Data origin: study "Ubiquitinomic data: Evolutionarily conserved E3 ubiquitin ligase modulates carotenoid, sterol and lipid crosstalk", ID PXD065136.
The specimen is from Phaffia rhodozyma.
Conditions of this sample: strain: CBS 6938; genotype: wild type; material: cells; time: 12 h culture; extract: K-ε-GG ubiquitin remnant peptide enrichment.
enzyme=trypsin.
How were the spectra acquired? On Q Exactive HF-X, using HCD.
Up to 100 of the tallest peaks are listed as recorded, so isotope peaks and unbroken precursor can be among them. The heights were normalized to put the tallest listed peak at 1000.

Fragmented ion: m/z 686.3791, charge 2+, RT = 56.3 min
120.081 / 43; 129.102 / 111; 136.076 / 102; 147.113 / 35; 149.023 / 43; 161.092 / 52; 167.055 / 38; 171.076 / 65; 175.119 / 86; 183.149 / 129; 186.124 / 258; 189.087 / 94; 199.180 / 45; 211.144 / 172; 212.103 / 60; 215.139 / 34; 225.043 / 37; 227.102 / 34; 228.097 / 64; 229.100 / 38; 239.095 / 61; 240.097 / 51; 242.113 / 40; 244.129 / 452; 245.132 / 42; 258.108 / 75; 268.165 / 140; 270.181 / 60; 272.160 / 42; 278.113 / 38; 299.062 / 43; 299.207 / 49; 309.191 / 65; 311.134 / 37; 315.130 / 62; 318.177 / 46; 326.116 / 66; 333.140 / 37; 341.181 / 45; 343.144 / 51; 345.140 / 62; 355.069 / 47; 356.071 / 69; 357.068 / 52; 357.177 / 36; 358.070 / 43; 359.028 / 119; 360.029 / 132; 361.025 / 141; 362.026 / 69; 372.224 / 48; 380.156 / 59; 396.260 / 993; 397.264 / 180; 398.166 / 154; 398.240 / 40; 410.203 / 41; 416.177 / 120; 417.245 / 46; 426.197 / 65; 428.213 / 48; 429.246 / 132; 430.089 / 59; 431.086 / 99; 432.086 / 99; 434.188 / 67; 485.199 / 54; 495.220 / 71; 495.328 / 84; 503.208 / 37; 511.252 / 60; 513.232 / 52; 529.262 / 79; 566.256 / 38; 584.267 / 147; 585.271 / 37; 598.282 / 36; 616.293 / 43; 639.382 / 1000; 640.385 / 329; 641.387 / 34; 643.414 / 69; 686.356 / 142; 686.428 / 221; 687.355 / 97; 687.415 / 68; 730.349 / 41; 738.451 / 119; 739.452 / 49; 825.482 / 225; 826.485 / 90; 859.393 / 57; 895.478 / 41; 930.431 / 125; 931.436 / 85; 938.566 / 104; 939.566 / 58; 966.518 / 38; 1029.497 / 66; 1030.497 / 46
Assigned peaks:
m/z 161.09: a2
m/z 171.08: b2-H2O
m/z 189.09: b2
m/z 227.10: y2-NH3
m/z 244.13: y2
m/z 245.13: y2 isotope
m/z 258.11: b3-H2O
m/z 268.17: internal-PLG
m/z 272.16: internal-SAL
m/z 299.21: internal-LGK
m/z 333.14: internal-SSSA
m/z 345.14: b4-H2O
m/z 372.22: y3
m/z 396.26: internal-PLGK
m/z 397.26: internal-PLGK isotope
m/z 416.18: b5-H2O
m/z 429.25: y4
m/z 434.19: b5
m/z 529.26: b6-H2O
m/z 616.29: b7-H2O
m/z 639.38: y6
m/z 640.39: y6 isotope
m/z 641.39: y6 2nd isotope
m/z 738.45: y7
m/z 739.45: y7 isotope
m/z 825.48: y8
m/z 826.49: y8 isotope
m/z 938.57: y9
m/z 939.57: y9 isotope
Likeliest peptide: TSSSALSVPLGKPQ
Assignment confidence: almost certain
Mods: none; Molecular formula: C59H102N16O21; Theoretical neutral mass: 1370.7405 Da; Mass error: +2.3 ppm; Bond coverage: 8 of 13; Species: Phaffia rhodozyma; Neutral mass: 1370.744 Da